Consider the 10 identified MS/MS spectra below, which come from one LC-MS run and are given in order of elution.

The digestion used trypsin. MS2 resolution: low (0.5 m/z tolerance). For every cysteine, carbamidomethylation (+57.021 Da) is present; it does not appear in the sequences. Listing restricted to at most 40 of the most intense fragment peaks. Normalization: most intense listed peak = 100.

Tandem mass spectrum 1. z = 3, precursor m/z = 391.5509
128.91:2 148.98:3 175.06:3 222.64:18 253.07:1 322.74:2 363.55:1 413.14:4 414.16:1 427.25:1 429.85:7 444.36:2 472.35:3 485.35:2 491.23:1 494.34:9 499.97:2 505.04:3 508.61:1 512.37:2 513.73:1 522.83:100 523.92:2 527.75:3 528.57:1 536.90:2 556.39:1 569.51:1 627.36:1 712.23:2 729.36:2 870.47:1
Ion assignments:
175.06 → y1 +R
222.64 → y3++ +LR
429.85 → y7++
494.34 → y8++ +E
522.83 → y9++ +G
712.23 → b7-NH3
Possible identities:
1. KGEDVAELRR (secure)
Elemental formula: C48H85N17O17
Monoisotopic mass: 1171.6309 Da
Error: -0.1 ppm

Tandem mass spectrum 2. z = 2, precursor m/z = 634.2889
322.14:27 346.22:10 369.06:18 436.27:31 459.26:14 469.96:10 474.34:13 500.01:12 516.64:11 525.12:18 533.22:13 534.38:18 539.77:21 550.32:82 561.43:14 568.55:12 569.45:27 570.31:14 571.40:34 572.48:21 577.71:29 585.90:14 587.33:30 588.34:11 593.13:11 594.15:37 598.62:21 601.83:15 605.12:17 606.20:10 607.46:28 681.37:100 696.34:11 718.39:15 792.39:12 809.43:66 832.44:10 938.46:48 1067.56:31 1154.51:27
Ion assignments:
322.14 → y2 +FR
436.27 → y3 +N
550.32 → y4 +N
681.37 → y5 +M
809.43 → y6 +Q
1154.51 → y9 +TED
577.71 → y9++
459.26 → b4
587.33 → b5 +Q
718.39 → b6 +M
832.44 → b7 +N
533.22 → y4-NH3
792.39 → y6-NH3
588.34 → b5 13C
Possible identities:
1. ITEDQMNNFR (secure)
Elemental formula: C52H82N16O19S
Monoisotopic mass: 1266.5663 Da
Error: -2.4 ppm

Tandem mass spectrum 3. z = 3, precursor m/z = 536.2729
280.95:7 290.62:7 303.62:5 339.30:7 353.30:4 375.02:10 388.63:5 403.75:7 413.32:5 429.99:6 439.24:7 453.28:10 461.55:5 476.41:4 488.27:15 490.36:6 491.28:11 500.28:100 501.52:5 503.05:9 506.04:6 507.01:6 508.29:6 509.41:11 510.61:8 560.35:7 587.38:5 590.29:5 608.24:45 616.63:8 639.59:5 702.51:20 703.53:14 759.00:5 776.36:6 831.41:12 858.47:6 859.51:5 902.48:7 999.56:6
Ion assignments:
831.41 → y7
902.48 → y8 +A
999.56 → y9 +P
500.28 → y9++
608.24 → b6
353.30 → b7++ +P
776.36 → b8 +A
388.63 → b8++
590.29 → b6-H2O
491.28 → b5-H2O or y9-H2O++
Possible identities:
1. AGHQDVPADDVIIEK (probable)
Elemental formula: C69H111N19O25
Monoisotopic mass: 1605.7999 Da
Error: -1.9 ppm

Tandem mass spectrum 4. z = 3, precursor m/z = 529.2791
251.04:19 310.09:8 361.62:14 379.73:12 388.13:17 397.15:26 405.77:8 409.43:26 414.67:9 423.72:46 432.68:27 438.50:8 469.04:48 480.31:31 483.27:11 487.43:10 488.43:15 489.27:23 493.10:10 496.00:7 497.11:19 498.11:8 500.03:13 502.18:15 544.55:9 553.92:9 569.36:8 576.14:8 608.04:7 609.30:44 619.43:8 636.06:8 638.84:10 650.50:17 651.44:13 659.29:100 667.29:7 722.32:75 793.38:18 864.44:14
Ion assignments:
310.09 → y2 +YK
480.31 → y4 +GL
609.30 → y5 +E
722.32 → y6 +L
251.04 → b2 +IH
864.44 → b8
432.68 → b8++
489.27 → b9++ +L
553.92 → b10++ +E
638.84 → b12++ +GL
496.00 → y9-H2O++
659.29 → y12-H2O++
423.72 → b8-H2O++
388.13 → b7-H2O++ or y7-H2O++
397.15 → b7++ or y7++
793.38 → b7 or y7
Possible identities:
1. IHPETNTALEGLYK (secure)
Elemental formula: C71H112N18O23
Monoisotopic mass: 1584.8148 Da
Error: +0.4 ppm

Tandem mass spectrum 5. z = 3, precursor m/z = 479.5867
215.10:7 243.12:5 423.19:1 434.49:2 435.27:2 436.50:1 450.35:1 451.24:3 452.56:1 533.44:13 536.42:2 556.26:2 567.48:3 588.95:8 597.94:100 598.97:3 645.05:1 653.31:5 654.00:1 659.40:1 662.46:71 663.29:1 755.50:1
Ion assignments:
536.42 → y4
533.44 → y8++
597.94 → y9++ +E
662.46 → y10++ +E
243.12 → b2 +IE
451.24 → b7++
588.95 → y9-H2O++
653.31 → y10-H2O++
215.10 → a2
Possible identities:
1. IEEMRLELFEK (secure)
Elemental formula: C64H105N15O20S
Monoisotopic mass: 1435.7381 Da
Error: +0.1 ppm

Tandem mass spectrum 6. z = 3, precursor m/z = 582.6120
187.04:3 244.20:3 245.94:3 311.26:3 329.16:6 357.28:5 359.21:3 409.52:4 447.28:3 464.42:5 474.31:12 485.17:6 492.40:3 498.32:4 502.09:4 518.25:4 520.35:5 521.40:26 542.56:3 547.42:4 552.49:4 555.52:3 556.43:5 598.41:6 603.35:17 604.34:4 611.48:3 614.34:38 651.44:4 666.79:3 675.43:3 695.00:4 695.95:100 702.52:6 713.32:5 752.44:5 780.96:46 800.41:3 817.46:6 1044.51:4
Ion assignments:
359.21 → y3 +LAR
474.31 → y4 +D
603.35 → y5 +E
702.52 → y6 +V
817.46 → y7 +D
666.79 → y12++
780.96 → y14++ +DL
485.17 → b5
598.41 → b6 +L
713.32 → b7 +D
1044.51 → b10 +SED
604.34 → y5 13C
Possible identities:
1. NADLALDSEDVEDLAR (secure)
Elemental formula: C71H116N20O31
Monoisotopic mass: 1744.8115 Da
Error: +1.5 ppm

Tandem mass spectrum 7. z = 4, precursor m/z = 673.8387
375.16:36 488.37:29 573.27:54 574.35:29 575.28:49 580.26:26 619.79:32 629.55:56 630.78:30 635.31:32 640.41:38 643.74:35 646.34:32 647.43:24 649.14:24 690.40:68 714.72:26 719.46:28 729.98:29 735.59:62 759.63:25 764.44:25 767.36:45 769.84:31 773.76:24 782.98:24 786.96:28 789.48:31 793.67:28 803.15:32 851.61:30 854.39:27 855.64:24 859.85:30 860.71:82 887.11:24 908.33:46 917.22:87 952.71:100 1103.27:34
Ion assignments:
375.16 → y3 +AER
488.37 → y4 +I
575.28 → y5 +S
690.40 → y6 +D
789.48 → y7 +V
643.74 → y12++
917.22 → b15++
952.71 → b16++ +A
1103.27 → b19++ +VDS
854.39 → b7-H2O
759.63 → b12-H2O++
851.61 → b14-H2O++
860.71 → b14++ or y8
Possible identities:
1. TLHLMFEEQYNELALAVDSIAER (probable)
Elemental formula: C119H186N30O39S
Monoisotopic mass: 2691.3214 Da
Error: +1.6 ppm

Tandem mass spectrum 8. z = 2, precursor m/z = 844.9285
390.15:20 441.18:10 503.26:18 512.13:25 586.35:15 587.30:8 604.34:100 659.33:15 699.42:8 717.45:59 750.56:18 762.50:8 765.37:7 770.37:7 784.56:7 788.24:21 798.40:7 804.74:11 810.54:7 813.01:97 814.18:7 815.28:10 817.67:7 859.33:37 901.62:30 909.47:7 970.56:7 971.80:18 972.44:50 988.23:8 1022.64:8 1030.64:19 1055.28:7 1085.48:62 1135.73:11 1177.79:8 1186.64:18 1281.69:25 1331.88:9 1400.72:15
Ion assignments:
390.15 → y3 +TNR
503.26 → y4 +L
604.34 → y5 +T
717.45 → y6 +I
901.62 → y8 +AL
1030.64 → y9 +E
1177.79 → y10 +F
441.18 → b4
512.13 → b5 +A
659.33 → b6 +F
788.24 → b7 +E
859.33 → b8 +A
972.44 → b9 +L
1085.48 → b10 +I
1186.64 → b11 +T
1400.72 → b13 +LT
586.35 → y5-H2O
699.42 → y6-H2O
770.37 → b7-H2O
1281.69 → b12-H2O
Possible identities:
1. (-17.03)-QVDDAFEALITLTNR (secure)
Elemental formula: C74H117N19O26
Monoisotopic mass: 1687.8417 Da
Error: +0.4 ppm

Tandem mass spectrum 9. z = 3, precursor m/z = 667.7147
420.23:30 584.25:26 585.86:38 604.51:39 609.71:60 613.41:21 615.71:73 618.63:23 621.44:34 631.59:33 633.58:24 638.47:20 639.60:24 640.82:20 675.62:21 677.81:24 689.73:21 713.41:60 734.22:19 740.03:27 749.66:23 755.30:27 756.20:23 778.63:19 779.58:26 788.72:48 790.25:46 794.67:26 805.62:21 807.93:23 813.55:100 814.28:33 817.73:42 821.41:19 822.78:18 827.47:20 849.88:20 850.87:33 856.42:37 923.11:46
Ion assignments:
420.23 → y4
604.51 → y6 +LA
675.62 → y7 +A
788.72 → y8 +L
615.71 → y12++
689.73 → y13++ +F
923.11 → y18++
Possible identities:
1. GVPASVIFEALELALATATK (probable)
Elemental formula: C92H153N21O28
Monoisotopic mass: 2000.1194 Da
Error: +1.4 ppm

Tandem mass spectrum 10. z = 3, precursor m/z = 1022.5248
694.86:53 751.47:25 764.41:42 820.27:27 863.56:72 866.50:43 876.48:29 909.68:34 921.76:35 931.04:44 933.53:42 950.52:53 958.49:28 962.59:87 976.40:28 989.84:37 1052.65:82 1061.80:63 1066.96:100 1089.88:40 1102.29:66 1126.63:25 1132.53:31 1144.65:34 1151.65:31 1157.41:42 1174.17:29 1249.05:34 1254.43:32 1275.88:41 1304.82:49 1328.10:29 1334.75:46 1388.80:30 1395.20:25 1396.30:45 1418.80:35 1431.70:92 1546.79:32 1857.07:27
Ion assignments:
764.41 → y7
863.56 → y8 +V
962.59 → y9 +V
1061.80 → y10 +V
1132.53 → y11 +A
1334.75 → y13 +SD
950.52 → b9
1388.80 → b13
751.47 → b14++ +L
866.50 → b16++ +MV
1052.65 → b20++
1102.29 → b21++ +V
1151.65 → b22++ +V
1396.30 → b26++
1431.70 → b27++ +A
933.53 → b9-NH3
958.49 → b18-H2O++
Possible identities:
1. CPNPDPLGVPDILLMVSDAVVVFDNLAGK (probable)
Elemental formula: C137H221N33O42S2
Monoisotopic mass: 3064.5613 Da
Error: -2.9 ppm